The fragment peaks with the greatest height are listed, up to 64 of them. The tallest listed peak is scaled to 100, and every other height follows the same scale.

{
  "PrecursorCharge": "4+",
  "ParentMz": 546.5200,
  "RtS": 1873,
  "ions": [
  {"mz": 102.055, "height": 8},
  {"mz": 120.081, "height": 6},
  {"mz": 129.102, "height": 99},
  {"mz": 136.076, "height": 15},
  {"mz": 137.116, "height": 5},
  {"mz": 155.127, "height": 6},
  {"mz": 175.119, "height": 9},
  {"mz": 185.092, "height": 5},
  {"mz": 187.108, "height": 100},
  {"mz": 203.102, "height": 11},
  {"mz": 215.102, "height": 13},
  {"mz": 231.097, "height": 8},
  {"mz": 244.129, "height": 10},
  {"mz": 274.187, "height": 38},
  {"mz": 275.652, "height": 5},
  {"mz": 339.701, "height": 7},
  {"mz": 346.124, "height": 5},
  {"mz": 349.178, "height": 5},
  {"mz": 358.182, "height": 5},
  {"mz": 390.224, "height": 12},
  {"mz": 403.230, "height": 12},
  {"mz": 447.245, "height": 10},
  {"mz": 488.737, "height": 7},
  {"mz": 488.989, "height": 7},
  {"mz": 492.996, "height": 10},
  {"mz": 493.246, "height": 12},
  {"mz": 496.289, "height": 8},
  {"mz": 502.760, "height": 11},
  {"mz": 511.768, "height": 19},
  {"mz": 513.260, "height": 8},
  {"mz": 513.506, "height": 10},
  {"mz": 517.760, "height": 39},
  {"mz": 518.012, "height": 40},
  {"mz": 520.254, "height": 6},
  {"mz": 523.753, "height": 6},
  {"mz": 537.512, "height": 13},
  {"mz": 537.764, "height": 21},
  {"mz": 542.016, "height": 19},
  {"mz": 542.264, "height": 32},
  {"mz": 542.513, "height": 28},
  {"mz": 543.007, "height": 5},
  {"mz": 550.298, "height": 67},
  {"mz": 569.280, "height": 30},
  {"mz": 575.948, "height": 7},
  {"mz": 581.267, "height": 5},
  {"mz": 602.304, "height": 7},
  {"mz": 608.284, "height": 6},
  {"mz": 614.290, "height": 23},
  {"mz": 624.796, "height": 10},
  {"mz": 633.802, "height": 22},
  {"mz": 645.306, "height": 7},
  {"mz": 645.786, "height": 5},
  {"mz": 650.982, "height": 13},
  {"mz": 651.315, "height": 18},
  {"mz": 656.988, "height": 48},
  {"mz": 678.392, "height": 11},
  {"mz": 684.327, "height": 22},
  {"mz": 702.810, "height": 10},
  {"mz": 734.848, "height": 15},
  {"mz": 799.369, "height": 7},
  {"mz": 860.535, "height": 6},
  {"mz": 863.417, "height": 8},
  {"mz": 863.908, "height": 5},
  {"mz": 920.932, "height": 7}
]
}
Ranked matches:
1. DVKDKETTEN[Deamidated]ENTKFEVR, probability 0.99
Modified residues: deamidation on N10; Chemical formula: C91H147N25O37; Mass error: +5.5 ppm; Share of listed intensity explained: 74%; Backbone bonds with an ion: 17 of 17
Ion assignments:
102.06  immonium E
120.08  immonium F
175.12  y1
185.09  TT-H2O internal
187.11  a2
203.10  TT internal
215.10  b2
231.10  ET internal
244.13  KD internal
274.19  y2
275.65  y4²⁺
339.70  y5²⁺
346.12  TEN[Deamidated] internal
349.18  b6-H2O²⁺
358.18  b6²⁺
390.22  y6²⁺
403.23  y3
447.25  y7²⁺
493.00  y16⁴⁺
493.25  y16⁴⁺+i
502.76  y8-H2O²⁺
511.77  y8²⁺
517.76  y17⁴⁺
518.01  y17⁴⁺+i
523.75  b9²⁺
542.02  prec-H2O⁴⁺
542.26  prec-NH3⁴⁺
542.51  prec-NH3⁴⁺+i
550.30  y4
569.28  y9²⁺
575.95  y14³⁺
581.27  b10²⁺
614.29  y15³⁺
624.80  y10-H2O²⁺
633.80  y10²⁺
645.79  b11²⁺
656.99  y16³⁺
678.39  y5
684.33  y11²⁺
702.81  b12²⁺
734.85  y12²⁺
799.37  y13²⁺
863.42  y14²⁺
920.93  y15²⁺

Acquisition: Organism(s): Homo sapiens. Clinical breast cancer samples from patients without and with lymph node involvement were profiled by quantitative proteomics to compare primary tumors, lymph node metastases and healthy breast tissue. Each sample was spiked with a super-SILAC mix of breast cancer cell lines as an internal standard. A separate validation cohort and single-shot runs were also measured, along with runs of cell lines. The protease here was trypsin. The method of fragmentation was HCD.